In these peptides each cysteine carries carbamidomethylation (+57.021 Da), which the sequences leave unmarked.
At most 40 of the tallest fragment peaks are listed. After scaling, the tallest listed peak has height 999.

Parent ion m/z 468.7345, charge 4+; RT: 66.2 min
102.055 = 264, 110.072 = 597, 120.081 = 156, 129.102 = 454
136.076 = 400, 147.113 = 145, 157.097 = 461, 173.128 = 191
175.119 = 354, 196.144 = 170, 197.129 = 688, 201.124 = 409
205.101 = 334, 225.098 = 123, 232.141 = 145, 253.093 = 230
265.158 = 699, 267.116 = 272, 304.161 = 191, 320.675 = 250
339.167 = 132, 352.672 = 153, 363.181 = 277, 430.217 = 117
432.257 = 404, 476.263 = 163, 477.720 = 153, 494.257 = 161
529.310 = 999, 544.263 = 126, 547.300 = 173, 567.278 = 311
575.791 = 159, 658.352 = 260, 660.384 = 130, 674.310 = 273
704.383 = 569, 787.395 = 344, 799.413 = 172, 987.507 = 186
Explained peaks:
| m/z | ion |
|---|---|
| 102.055 | imm. E |
| 110.072 | imm. H |
| 136.076 | imm. Y |
| 173.128 | internal SL-CO |
| 175.119 | y(1) |
| 201.124 | internal SL |
| 225.098 | internal DH-CO |
| 253.093 | internal DH |
| 265.158 | y(4)(2+) |
| 304.161 | y(2) |
| 320.675 | y(5)-H2O(2+) |
| 339.167 | b(3)-H2O |
| 352.672 | b(6)-H2O(2+) |
| 432.257 | y(3) |
| 477.720 | b(8)-H2O(2+) |
| 494.257 | y(8)(2+) |
| 529.310 | y(4) |
| 544.263 | y(13)(3+) |
| 567.278 | b(5)-H2O |
| 575.791 | y(9)(2+) |
| 658.352 | y(5) |
| 787.395 | y(6) |
| 987.507 | y(8) |
First choice: QLDIDHYSLEEPKER - almost certain, 99%
Molecular formula: C81H126N22O29
Theoretical neutral mass: 1870.9061 Da
Precursor error: +1.5 ppm
Intensity explained: 60%
Bonds covered: 9 of 14
Organism: Helicobacter cinaedi
Neutral mass: 1870.909 Da

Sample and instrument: Biological source: Helicobacter cinaedi CCUG 18818 = ATCC BAA-847. Sample conditions: strain: ATCC BAA-847. For digestion, trypsin was used. Instrument = Q Exactive HF.